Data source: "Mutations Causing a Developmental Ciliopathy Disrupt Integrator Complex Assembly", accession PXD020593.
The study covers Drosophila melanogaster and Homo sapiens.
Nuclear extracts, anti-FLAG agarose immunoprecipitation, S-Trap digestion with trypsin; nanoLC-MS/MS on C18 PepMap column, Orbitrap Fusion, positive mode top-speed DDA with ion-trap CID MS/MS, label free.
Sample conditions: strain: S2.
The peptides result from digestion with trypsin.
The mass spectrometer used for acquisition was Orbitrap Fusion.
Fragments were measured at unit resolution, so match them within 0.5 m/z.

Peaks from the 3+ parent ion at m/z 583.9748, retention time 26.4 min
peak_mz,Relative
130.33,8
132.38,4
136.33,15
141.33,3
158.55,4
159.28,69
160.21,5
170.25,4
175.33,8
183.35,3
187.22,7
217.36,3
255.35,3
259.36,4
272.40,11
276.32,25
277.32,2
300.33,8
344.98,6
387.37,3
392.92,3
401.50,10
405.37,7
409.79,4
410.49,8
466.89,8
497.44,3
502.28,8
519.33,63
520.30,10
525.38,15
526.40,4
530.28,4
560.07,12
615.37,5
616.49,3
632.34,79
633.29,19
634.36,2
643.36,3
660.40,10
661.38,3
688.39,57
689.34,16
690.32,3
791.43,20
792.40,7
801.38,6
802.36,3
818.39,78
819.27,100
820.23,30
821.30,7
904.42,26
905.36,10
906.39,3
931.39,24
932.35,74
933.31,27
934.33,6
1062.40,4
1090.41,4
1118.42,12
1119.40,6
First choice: RPLSAYMLWLNETR (99%)
Mods: none; Calculated monoisotopic mass: 1748.9032 Da; Share of listed intensity explained: 78%; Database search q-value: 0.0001; Species: Drosophila melanogaster; Neutral mass: 1748.903 Da; Order not shown by the fragments: R1-A5, T13-R14
Marked peaks: {"b7": 819.27, "y5": 632.34, "y6": 818.39, "b8": 932.35, "imm W": 159.28, "y4": 519.33, "b6": 688.39, "b7 isotope": 820.23, "b8 isotope": 933.31, "y2": 276.32, "y7": 931.39, "y5 isotope": 633.29, "b6 isotope": 689.34, "imm Y": 136.33, "b5": 525.38, "b9": 1118.42, "b9++": 560.07, "y4 isotope": 520.30, "a6": 660.40, "b7++": 410.49, "y4-NH3": 502.28, "y3": 405.37, "b9 isotope": 1119.40, "y5-NH3": 615.37, "y8": 1062.40, "b5 isotope": 526.40}